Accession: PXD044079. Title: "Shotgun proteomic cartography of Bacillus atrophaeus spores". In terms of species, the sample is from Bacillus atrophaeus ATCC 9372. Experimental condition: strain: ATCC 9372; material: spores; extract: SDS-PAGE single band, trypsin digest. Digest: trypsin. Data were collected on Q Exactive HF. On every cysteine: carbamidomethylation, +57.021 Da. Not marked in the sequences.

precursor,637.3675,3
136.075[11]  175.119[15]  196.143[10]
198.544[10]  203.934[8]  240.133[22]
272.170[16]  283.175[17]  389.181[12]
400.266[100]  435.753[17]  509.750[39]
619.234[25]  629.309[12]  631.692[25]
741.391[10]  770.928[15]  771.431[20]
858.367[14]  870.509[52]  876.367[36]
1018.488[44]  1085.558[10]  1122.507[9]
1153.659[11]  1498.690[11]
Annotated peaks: y1 = 175.12; y7 = 870.51; y7²⁺ = 435.75; y13²⁺ = 770.93; b6-NH3 = 741.39; prec-NH3³⁺ = 631.69; PGK internal = 283.18; PYQ internal = 389.18; imm Y = 136.08; y13²⁺ isotope = 771.43
Match: QLKPYQPGKPIEEVKR
How sure: about even
Next best: none
Measured neutral mass: 1909.081 Da